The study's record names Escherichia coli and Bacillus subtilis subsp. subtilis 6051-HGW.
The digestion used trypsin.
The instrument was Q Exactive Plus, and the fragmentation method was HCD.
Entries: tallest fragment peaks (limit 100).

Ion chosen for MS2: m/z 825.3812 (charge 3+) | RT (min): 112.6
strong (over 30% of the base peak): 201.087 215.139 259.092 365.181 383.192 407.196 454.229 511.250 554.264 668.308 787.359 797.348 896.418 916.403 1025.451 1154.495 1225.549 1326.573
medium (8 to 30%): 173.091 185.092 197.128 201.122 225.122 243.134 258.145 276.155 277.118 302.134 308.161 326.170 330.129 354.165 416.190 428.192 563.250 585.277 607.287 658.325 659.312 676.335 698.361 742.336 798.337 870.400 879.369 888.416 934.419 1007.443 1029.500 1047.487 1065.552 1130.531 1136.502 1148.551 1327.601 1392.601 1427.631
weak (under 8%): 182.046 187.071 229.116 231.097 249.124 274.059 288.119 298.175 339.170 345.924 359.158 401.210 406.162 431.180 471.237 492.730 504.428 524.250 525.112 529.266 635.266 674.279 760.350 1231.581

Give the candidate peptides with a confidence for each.
1) ELTGAGFEELTTAEEVENFMEK, 99%

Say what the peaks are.
* 797.35 = y6
* 896.42 = y7
* 215.14 = a2
* 1154.50 = y9
* 1025.45 = y8
* 1225.55 = y10
* 383.19 = b4-H2O
* 407.20 = y3
* 668.31 = y5
* 1326.57 = y11
* 916.40 = b9-H2O
* 259.09 = EE internal
* 454.23 = b5-H2O
* 511.25 = b6-H2O
* 201.09 = AE internal
* 787.36 = b8-H2O
* 554.26 = y4
* 225.12 = b2-H2O
* 934.42 = b9
* 243.13 = b2
* 173.09 = TA internal
* 276.16 = y2
* 326.17 = b3-H2O
* 258.15 = y2-H2O
* 1427.63 = y12
* 1029.50 = b10-H2O
* 1148.55 = b11
* 1007.44 = y8-H2O
* 658.33 = b7-H2O
* 1047.49 = b10
* 302.13 = TAE internal
* 1136.50 = y9-H2O
* 1130.53 = b11-H2O
* 676.34 = b7
* 277.12 = FE internal
* 330.13 = AEE internal
* 1231.58 = b12-H2O
* 406.16 = FEE internal
* 529.27 = b6
* 431.18 = TAEE internal
* 249.12 = FE-CO internal
* 401.21 = b4
* 231.10 = EE-CO internal

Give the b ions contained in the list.
b2, b4, b6, b7, b9, b10 and b11.

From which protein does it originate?
Bacilliredoxin BrxA (brxA, P54170, Bacillus subtilis), residues 19 to 40.

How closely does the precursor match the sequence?
We calculate m/z 825.3808, so the error is +0.5 ppm.